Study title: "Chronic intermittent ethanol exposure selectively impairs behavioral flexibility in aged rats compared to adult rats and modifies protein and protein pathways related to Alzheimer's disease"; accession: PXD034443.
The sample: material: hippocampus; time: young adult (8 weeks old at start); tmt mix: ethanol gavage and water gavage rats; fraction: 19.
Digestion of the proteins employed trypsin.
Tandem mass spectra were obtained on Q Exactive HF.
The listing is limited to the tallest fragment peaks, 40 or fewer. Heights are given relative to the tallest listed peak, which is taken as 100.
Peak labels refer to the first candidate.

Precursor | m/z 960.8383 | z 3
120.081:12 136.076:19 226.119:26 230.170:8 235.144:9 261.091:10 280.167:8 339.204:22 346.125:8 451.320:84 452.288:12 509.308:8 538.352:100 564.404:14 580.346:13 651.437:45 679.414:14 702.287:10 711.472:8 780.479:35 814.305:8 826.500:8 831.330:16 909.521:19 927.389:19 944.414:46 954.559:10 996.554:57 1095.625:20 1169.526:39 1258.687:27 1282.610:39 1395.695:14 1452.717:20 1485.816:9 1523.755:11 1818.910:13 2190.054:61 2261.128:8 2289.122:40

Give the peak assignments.
451.32 is y1 +K[+304.2071]; 538.35 is y2 +S; 651.44 is y3 +L; 780.48 is y4 +E; 909.52 is y5 +E; 996.55 is y6 +S; 1095.63 is y7 +V; 1258.69 is y8 +Y; 1485.82 is y11 +GAV; 261.09 is b2 +ME; 702.29 is b7; 831.33 is b8 +E; 944.41 is b9 +L; 1169.53 is b11 +PQ; 1282.61 is b12 +L; 1395.70 is b13 +L; 1452.72 is b14 +G; 1523.76 is b15 +A; 814.31 is b8-NH3; 927.39 is b9-NH3; 226.12 is int(PQ); 339.20 is int(LPQ); 346.13 is int(SEE); 452.29 is int(LPQL); 509.31 is int(PQLLG); 580.35 is int(PQLLGA); 136.08 is imm(Y)

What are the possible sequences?
MEAQGNAELPQLLGAVYVSEELSK[+304.2071] - 99%

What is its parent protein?
A-kinase anchor protein 12 (Akap12, Q5QD51), residues 843 to 866.

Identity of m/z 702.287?
At m/z 702.287: b7, corresponding to the first 7 residues (MEAQGNA), charge 1+.